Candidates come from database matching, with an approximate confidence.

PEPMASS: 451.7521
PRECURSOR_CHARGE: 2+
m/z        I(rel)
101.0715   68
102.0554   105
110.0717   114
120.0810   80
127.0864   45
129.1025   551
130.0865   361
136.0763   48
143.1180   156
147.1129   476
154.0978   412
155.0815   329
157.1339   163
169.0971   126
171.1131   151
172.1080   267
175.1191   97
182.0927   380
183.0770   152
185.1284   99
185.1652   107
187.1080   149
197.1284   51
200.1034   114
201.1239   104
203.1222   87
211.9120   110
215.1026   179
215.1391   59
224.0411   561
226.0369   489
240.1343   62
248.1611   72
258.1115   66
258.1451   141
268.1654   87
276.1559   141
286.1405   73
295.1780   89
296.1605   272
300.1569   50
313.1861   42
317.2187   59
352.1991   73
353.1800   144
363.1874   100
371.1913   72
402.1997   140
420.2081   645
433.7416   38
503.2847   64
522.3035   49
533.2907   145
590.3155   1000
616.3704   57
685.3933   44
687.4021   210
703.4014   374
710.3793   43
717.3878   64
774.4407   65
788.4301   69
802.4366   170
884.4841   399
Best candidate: QALGLGSEK
Estimated probability: 0.99
Mods: none | Share of listed intensity explained: 58% | Backbone bonds with an ion: 8 of 8 | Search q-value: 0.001 | From protein: Negative regulator of genetic competence ClpC/MecB (clpC, P37571) | Location: 51-59 | Species: Bacillus subtilis | Neutral mass: 901.490 Da | Specificity: one end was not made by the enzyme | Order not fixed by the main ion series: none
Assignments: {"147.1129": "y1 +K", "276.1559": "y2 +E", "363.1874": "y3 +S", "420.2081": "y4 +G", "533.2907": "y5 +L", "590.3155": "y6 +G", "703.4014": "y7 +L", "352.1991": "y7++", "774.4407": "y8 +A", "200.1034": "b2 +QA", "313.1861": "b3 +L", "129.1025": "y1-H2O", "130.0865": "y1-NH3", "258.1451": "y2-H2O", "402.1997": "y4-H2O", "685.3933": "y7-H2O", "182.0927": "b2-H2O", "183.0770": "b2-NH3", "295.1780": "b3-H2O", "296.1605": "b3-NH3", "353.1800": "b4-NH3", "522.3035": "b6-H2O", "101.0715": "a1", "172.1080": "a2", "143.1180": "internal LG-CO", "157.1339": "internal AL-CO", "171.1131": "internal LG", "185.1284": "internal AL", "102.0554": "immonium E"}

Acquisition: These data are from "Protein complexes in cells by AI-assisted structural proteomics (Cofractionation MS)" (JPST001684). Sample organism: Bacillus subtilis subsp. subtilis str. 168. Protease: trypsin. MS used: Q Exactive.